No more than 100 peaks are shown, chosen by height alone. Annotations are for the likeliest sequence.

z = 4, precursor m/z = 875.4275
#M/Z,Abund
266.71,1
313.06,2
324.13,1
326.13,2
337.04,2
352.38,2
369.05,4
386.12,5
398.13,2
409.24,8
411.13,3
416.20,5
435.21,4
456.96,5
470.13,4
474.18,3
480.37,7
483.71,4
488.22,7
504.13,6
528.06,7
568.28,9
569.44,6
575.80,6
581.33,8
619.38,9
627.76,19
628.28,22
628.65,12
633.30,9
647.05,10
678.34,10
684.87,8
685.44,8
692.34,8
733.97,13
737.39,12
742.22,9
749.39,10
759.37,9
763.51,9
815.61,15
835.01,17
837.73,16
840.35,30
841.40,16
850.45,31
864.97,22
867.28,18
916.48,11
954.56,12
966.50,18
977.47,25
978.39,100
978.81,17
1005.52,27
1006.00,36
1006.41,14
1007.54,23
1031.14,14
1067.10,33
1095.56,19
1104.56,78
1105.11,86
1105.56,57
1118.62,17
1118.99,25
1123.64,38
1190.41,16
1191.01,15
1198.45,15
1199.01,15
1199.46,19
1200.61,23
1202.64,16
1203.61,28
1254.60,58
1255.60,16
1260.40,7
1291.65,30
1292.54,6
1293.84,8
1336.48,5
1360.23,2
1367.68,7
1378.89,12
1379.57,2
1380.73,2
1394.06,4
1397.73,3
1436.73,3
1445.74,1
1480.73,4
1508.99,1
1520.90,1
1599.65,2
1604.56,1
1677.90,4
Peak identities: y21 2+ = 1104.56, y12 = 1254.60, b17-H2O 2+ or b9-NH3 = 850.45, y8 = 840.35, b13 = 1291.65, b24 2+ = 1200.61, b11 = 1095.56, y12 2+ = 627.76, y16 2+ = 835.01, y12 isotope = 1255.60, y23 2+ = 1202.64, y8 isotope = 841.40, y14 2+ = 733.97, b6 = 568.28, y5 = 581.33, y3 = 409.24, y13 = 1367.68, y4 = 480.37, b13 isotope = 1292.54
Proposed peptide: VSPLGNPAMPMPVPMPTLAMVLPGMEGMATAMMK (fairly confident, 90%)
Elemental formula: C152H256N36O41S8 | Calculated monoisotopic mass: 3497.6819 Da | Error: -0.3 ppm | Cleavages seen: 12 of 33 | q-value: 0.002 | Protein match: NADH dehydrogenase (BAE27_00985, A0A1E7YQV3) | Neutral mass: 3497.681 Da | Order taken from the database: V1-N6, P7-M11, P12-V13, P14-L18, A19-M20, P23-G24, M25-E26, G27-A29, M32-K34

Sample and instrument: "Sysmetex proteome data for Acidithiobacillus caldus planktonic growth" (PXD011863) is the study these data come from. The biological source of the sample is Acidithiobacillus caldus. Part of a biomining project studying planktonic and mineral-attached (biofilm) cells of acidophilic bacteria during chalcopyrite bioleaching, alone or in combinations and inoculation orders. This dataset holds proteomes of planktonic Acidithiobacillus caldus cells. The protease used was trypsin. MS/MS acquired on LTQ Orbitrap Elite. Fragments were measured at unit resolution, so match them within 0.5 m/z.